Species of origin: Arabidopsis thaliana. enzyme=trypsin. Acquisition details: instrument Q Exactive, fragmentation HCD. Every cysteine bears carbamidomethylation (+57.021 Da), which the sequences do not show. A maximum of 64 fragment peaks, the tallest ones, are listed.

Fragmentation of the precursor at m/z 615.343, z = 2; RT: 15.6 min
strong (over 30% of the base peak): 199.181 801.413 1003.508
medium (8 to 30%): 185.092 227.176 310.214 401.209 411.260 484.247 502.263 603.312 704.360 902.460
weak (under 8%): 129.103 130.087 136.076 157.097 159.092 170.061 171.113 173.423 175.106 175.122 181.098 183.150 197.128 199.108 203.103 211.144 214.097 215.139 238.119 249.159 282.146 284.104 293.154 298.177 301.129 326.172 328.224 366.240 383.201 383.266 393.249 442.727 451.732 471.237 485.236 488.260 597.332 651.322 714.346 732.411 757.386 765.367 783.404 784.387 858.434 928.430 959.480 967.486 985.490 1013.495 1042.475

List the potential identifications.
LLTTPTTPTER, secure

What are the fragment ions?
y7 (801.413); a2 (199.181); y9 (1003.508); b2 (227.176); y7^2 (401.209); y4 (502.263); y8 (902.460); internal TT-H2O (185.092); y6 (704.360); y5 (603.312); b3-H2O (310.214); b4-H2O (411.260); y1 (175.122); b3 (328.224); y4-NH3 (485.236); internal TP (199.108); y8-H2O^2 (442.727); internal TT (203.103); internal TP-CO (171.113); y7-H2O (783.404); internal LT (215.139); y5-H2O^2 (293.154); y7-NH3 (784.387); internal TT-CO (175.106); internal LT-H2O (197.128); y8^2 (451.732); y9-H2O (985.490); internal TP-H2O (181.098)

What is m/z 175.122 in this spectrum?
Ion y1 is the peak at m/z 175.122: the last residue (R), charge 1+.

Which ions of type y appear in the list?
y1, y4, y5, y6, y7, y8 and y9.